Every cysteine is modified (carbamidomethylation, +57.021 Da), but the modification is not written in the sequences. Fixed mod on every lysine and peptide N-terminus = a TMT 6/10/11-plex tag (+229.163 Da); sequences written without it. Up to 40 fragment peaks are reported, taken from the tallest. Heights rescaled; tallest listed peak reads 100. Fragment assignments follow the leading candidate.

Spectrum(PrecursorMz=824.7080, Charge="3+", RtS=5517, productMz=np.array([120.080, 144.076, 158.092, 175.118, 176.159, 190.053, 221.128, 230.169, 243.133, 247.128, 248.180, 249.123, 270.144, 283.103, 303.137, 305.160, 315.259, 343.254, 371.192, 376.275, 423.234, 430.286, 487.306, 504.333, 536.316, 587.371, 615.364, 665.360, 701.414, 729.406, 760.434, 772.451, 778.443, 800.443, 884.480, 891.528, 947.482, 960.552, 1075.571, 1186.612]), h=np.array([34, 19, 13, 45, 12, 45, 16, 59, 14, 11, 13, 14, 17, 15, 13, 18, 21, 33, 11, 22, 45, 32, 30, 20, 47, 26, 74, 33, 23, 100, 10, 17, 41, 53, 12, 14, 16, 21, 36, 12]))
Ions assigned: 175.12 = y1 +R | 423.23 = y3 +TF | 536.32 = y4 +I | 665.36 = y5 +E | 778.44 = y6 +L | 891.53 = y7 +L | 343.25 = b1 +L | 430.29 = b2 +S | 487.31 = b3 +G | 615.36 = b4 +Q | 729.41 = b5 +N | 800.44 = b6 +A | 947.48 = b7 +M[Oxidation] | 158.09 = y1-NH3 | 305.16 = y2-NH3 | 760.43 = y6-H2O | 960.55 = y8-H3PO4 | 1075.57 = y9-H3PO4 | 315.26 = a1 | 587.37 = a4 | 701.41 = a5 | 772.45 = a6 | 221.13 = int. TF-CO | 243.13 = int. LE | 249.12 = int. TF | 120.08 = imm(F) | 230.17 = tag ion
Candidate peptides:
- LSGQNAM[Oxidation]GS[Phospho]QDS[Phospho]LLEITFR - firm, 99%
Chemical formula: C95[13C]4H165N26[15N]O40P2S
Theoretical neutral mass: 2471.1008 Da
Precursor mass error: +0.6 ppm
Backbone bonds with an ion: 13 of 18
Protein match: Carboxyl-terminal PDZ ligand of neuronal nitric oxide synthase protein (NOS1AP, O75052)
Protein positions: 363-381
Neutral mass: 2471.102 Da
Order not fixed by the main ion series: G8-S12, T17-F18

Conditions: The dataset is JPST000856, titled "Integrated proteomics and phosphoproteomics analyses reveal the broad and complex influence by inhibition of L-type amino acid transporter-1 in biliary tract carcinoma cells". The sample was sourced from Homo sapiens. Sample conditions: strain: KKU-100; material: biliary tract cancer cells; extract: IMAC phosphopeptide enrichment. The peptides result from digestion with trypsin. MS used: Q Exactive.